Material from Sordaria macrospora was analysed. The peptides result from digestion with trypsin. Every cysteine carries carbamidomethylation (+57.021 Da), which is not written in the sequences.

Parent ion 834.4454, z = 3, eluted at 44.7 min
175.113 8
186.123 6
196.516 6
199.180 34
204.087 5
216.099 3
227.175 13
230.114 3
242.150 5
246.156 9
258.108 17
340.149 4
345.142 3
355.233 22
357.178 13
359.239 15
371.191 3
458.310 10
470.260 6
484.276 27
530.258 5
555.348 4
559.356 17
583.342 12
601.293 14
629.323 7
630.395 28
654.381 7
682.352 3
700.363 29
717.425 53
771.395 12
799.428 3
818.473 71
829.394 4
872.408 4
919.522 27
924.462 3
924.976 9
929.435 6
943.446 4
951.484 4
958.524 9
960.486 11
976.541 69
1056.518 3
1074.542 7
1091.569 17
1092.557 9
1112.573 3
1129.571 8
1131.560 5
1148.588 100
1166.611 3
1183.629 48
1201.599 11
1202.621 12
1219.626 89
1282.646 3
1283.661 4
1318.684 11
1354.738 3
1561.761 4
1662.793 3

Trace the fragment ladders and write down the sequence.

A precursor at m/z 834.4454 with charge 3+ means a neutral mass of 2500.314 Da.

y ladder as read from the C-terminus, with water plus a proton (19.018) as the base:
y2 246.156: +227.138 = a mass that would fit A + R, or L/I + N, or Q + V
y3 359.239: +113.083 = L/I
y4 458.310: +99.071 = V
y5 559.356: +101.046 = T
y6 630.395: +71.039 = A
y7 717.425: +87.030 = S
y8 818.473: +101.048 = T
y9 919.522: +101.049 = T
y10 976.541: +57.019 = G
y11 1091.569: +115.028 = D
y12 1148.588: +57.019 = G
y13 1219.626: +71.038 = A
y14 1318.684: +99.058 = V
Between the last y ion and the whole peptide (MH+): 1182.64 = a gap, not read here

The b-ion series, read from the N-terminus, with a start of 1.007 (one proton):
b2 227.175: +226.168 = maybe L/I + L/I
b3 355.233: +128.058 = Q
b4 484.276: +129.043 = E
b5 583.342: +99.066 = V
b6 654.381: +71.039 = A
b 1183.629: +529.248 = a gap, not read here

So far the sequence reads [226.168]QEVA[529.248]VAGDGTTSATVL[227.138], with masses in place of the unread parts. Leu and Ile weigh the same, so both are written L.

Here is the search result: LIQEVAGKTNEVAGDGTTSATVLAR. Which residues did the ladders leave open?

- LI: calculated 226.168, observed 226.168
- GKTNE: calculated 529.250, observed 529.248
- AR: calculated 227.138, observed 227.138
Calculated mass 2500.313 Da; observed 2500.314 Da.

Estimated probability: 99%
Explained peaks:
  246.16 y2
  359.24 y3
  458.31 y4
  559.36 y5
  630.40 y6
  717.43 y7
  818.47 y8
  919.52 y9
  976.54 y10
  1091.57 y11
  1148.59 y12
  1219.63 y13
  1318.68 y14
  227.18 b2
  355.23 b3
  484.28 b4
  583.34 b5
  654.38 b6
  1183.63 b11
  958.52 y10-H2O
  1074.54 y11-NH3
  1131.56 y12-NH3
  951.48 y20-NH3(2+)
  1129.57 y23-NH3(2+)
  1166.61 b11-NH3
  199.18 a2
  555.35 a5
  186.12 int(GK)
  216.10 int(TN)
  230.11 int(QE-CO)
  242.15 int(IQ)
  258.11 int(QE)
  345.14 int(TNE)
  357.18 int(QEV)
  371.19 int(IQE)
  470.26 int(IQEV)